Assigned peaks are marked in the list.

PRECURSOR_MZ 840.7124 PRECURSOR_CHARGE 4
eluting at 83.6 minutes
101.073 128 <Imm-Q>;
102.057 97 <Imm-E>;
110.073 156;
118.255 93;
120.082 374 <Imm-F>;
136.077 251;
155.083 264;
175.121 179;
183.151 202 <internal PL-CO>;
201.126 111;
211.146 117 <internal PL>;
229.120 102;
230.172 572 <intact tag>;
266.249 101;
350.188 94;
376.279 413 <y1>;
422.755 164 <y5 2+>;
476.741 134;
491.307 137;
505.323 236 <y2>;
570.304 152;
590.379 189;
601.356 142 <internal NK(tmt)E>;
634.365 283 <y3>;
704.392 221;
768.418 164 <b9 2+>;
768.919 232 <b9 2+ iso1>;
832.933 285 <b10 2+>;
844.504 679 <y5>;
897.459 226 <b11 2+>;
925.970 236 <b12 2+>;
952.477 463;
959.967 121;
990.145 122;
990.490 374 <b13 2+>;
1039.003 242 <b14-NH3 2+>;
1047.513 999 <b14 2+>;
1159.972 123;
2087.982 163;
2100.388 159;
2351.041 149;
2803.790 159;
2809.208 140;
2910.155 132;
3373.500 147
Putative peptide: (tmt)-FTQVDDNK(tmt)EEEGENPLLVPLEEK(tmt) (prob. 90%)
Modifications: a TMT 6/10/11-plex tag on the N-terminus, a TMT 6/10/11-plex tag on K8 and a TMT 6/10/11-plex tag on K23; Elemental formula: C140[13C]12H242N31[15N]3O50; Calculated mass: 3358.7753 Da; Mass error: +13.4 ppm; Explained intensity: 60%; Cleavages seen: 10 of 22; Protein match: pre-rRNA 2'-O-ribose RNA methyltransferase FTSJ3 (Ftsj3, Q9DBE9); Residues: 492-514; Measured neutral mass: 3358.820 Da; Residues whose order the peaks leave open: F1-E9, P15-V18, P19-L20

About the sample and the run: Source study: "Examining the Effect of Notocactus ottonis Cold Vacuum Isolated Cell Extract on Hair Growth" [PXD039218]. Conditions of this sample: organism: Mus musculus; material: skin; treatment: vehicle (propylene glycol, ethanol, water); time: 1 week; fraction: 4. Protease for the digest: trypsin. The spectra come from Q Exactive, and fragmentation was by HCD.